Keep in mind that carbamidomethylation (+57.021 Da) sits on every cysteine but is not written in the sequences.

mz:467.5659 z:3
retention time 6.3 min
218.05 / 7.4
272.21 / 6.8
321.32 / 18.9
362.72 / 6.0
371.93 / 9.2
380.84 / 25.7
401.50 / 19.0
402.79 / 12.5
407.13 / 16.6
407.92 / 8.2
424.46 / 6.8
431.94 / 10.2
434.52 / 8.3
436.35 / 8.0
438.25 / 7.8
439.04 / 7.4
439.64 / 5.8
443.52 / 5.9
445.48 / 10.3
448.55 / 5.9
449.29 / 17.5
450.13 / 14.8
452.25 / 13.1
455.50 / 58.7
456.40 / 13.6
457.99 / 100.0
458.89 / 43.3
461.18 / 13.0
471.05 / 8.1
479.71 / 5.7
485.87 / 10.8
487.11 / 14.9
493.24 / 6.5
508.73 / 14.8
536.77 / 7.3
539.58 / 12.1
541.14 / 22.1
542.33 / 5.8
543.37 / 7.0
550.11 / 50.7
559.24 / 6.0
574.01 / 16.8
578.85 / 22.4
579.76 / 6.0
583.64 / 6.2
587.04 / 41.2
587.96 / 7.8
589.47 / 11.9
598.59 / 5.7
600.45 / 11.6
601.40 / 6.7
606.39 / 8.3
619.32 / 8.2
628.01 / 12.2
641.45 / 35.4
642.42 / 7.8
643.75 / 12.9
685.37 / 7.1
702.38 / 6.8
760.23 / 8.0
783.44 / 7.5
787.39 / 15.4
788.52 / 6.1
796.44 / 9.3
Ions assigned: 641.45 (y7); 321.32 (y7(2+)); 401.50 (y8(2+)); 457.99 (y9(2+)); 487.11 (b5); 600.45 (b6); 760.23 (b7); 380.84 (b7(2+)); 438.25 (b8(2+)); 452.25 (y5-NH3); 628.01 (b13(2+) or y13-H2O(2+)); 642.42 (y7 isotope)
Top candidate: KAGTEICN(deam)GGPAPK
Confidence in the match: 0.55
Observed mass: 1399.676 Da

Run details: Sample species: Rattus norvegicus. Digestion of the proteins employed trypsin. For these measurements the instrument was LTQ Orbitrap Velos. Fragment m/z values are accurate only to about 0.5.